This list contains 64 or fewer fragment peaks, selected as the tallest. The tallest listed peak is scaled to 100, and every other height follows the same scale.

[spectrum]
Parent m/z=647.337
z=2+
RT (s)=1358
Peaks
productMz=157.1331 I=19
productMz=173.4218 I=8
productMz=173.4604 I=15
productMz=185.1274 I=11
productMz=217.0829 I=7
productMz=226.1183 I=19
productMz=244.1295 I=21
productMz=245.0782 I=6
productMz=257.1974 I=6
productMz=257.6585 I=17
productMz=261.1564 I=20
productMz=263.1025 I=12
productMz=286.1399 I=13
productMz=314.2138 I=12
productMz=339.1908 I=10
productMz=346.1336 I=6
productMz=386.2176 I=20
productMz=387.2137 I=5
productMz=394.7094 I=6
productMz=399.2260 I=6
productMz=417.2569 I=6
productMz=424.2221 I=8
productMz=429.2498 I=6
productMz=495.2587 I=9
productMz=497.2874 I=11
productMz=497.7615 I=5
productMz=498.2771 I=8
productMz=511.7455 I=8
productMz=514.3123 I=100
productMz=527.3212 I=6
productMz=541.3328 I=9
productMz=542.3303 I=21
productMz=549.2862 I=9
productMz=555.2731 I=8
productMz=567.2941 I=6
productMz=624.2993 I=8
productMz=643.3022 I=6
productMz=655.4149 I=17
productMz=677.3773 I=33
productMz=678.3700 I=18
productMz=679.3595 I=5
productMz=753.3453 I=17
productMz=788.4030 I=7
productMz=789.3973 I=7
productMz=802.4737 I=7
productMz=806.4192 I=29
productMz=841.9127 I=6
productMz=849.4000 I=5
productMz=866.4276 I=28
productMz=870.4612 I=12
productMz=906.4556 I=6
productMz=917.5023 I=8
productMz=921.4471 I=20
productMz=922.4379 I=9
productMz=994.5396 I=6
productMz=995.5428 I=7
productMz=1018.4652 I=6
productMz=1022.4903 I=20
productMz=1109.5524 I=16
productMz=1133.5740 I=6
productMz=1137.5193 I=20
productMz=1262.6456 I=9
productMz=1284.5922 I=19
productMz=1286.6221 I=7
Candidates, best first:
1. ALDKLEEAYNK, near certain
Elemental formula: C57H92N14O20
Bonds covered: 8 of 10
Species: Fusobacterium nucleatum
Residues whose order the peaks leave open: A1-L2, N10-K11
Peak annotations: y2 at 261.1564; y3 at 424.2221; y4 at 495.2587; y5 at 624.2993; y6 at 753.3453; y7 at 866.4276; y8 at 994.5396; y8++ at 497.7615; y9 at 1109.5524; y9++ at 555.2731; b2 at 185.1274; b5 at 541.3328; b8 at 870.4612; y2-NH3 at 244.1295; y7-NH3 at 849.4000; a2 at 157.1331; y8 M+1 at 995.5428

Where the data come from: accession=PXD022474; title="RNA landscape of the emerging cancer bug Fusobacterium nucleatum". In terms of species, the sample is from Fusobacterium nucleatum subsp. nucleatum ATCC 23726. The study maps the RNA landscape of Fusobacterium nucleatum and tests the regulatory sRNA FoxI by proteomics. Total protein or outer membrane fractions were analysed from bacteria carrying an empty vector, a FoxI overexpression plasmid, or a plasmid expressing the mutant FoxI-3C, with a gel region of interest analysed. The enzyme used for digestion was trypsin. MS/MS on Orbitrap Fusion, fragmentation by HCD.